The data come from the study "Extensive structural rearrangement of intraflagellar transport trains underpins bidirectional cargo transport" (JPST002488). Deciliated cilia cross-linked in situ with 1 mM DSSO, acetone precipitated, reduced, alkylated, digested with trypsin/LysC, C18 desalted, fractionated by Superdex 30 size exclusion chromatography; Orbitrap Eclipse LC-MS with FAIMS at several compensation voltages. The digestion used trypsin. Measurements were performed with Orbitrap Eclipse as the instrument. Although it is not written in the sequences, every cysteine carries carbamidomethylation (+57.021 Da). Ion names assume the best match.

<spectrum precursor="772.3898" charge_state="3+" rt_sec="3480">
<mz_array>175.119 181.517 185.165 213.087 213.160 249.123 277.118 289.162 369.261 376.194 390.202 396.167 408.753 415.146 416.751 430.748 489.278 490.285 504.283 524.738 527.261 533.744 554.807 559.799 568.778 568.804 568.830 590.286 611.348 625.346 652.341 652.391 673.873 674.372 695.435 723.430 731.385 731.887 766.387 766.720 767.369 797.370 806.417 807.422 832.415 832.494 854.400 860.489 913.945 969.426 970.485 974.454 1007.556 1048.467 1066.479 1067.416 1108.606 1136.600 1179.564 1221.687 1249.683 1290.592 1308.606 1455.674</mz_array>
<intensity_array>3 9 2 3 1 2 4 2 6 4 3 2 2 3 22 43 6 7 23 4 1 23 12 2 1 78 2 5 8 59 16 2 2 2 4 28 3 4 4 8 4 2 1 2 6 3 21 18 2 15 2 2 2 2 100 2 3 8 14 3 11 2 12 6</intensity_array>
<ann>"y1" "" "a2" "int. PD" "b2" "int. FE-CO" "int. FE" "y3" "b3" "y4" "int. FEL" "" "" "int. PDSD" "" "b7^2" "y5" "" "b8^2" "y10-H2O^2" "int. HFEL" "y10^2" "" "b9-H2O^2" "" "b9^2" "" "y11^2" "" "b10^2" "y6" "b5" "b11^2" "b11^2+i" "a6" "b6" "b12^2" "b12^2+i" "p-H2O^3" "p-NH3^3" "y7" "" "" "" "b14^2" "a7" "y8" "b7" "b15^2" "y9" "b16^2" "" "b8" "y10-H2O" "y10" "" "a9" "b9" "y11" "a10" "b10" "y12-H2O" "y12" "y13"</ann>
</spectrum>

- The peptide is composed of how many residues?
  A total of 20 residues.

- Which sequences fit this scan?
  VLRPWAHFELPDSDYLSGGR
Estimated probability: 0.99

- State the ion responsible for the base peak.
  The peak at m/z 1066.479 is assigned to y10, which represents the last 10 residues (PDSDYLSGGR), charge 1+.